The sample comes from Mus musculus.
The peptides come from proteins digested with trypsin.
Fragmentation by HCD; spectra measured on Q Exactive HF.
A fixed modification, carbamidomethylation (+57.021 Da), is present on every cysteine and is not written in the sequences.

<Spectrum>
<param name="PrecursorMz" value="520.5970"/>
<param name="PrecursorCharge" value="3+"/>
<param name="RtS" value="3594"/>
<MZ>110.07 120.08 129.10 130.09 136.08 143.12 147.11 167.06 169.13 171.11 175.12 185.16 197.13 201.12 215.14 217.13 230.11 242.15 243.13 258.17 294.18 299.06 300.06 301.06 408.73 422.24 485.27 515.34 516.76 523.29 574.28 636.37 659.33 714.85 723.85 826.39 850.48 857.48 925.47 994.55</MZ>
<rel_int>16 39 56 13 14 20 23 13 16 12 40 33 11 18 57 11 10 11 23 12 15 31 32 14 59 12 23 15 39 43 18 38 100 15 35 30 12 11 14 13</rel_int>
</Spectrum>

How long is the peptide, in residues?
13 residues long.

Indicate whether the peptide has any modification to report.
None.

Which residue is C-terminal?
R, that is, arginine.

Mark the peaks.
175.12 -> y1, 515.34 -> y4, 258.17 -> y4^2, 408.73 -> y6^2, 516.76 -> y8^2, 574.28 -> y9^2, 659.33 -> y11^2, 723.85 -> y12^2, 243.13 -> b2, 714.85 -> y12-18^2, 215.14 -> a2, 143.12 -> int GL-28, 171.11 -> int GL

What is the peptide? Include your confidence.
{"LEGLDTDWDALRR": "secure, 99%"}
Another precursor seems to contribute: LKGADPEDVITGAFK (3+), giving 147.11 -> y1, 294.18 -> y2, 422.24 -> y4, 485.27 -> b5, 523.29 -> y5, 636.37 -> y6, 826.39 -> b8, 925.47 -> b9